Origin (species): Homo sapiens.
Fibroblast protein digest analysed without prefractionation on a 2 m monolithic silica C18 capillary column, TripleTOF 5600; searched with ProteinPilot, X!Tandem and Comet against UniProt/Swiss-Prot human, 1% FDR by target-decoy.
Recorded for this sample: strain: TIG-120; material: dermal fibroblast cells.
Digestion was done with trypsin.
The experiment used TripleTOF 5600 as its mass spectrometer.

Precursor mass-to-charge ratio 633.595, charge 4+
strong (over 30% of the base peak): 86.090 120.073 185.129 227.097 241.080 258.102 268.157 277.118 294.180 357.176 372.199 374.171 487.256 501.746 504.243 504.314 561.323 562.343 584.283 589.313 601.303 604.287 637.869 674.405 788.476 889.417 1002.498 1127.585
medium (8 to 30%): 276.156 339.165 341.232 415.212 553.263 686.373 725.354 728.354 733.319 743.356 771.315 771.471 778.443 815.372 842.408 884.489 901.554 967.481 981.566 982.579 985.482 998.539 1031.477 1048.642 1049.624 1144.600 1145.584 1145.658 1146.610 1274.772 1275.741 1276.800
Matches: {"QDIFQEQLAAIPEFLNIGPLFK": "90%"}
Formula: C120H183N27O33 | Calculated mass: 2530.3472 Da | Matched intensity: 32% | Cleavages seen: 9 of 21 | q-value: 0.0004 | From protein: Coatomer subunit gamma-2 (COPG2, Q9UBF2) | Precursor neutral mass: 2530.351 Da | Residues the ladder does not order: Q1-I3, Q5-Q7, A9-I11, P12-F14, N16-G18, P19-L20, F21-K22
Peak assignments: 788.48 (y7), 504.31 (y4), 601.30 (internal-PEFLN), 357.18 (b3), 294.18 (y2), 637.87 (y11 2+), 374.17 (internal-PEF), 1002.50 (b8), 487.26 (internal-IPEF), 504.24 (b4), 889.42 (b7), 901.55 (y8), 339.17 (b3-H2O), 985.48 (b8-NH3)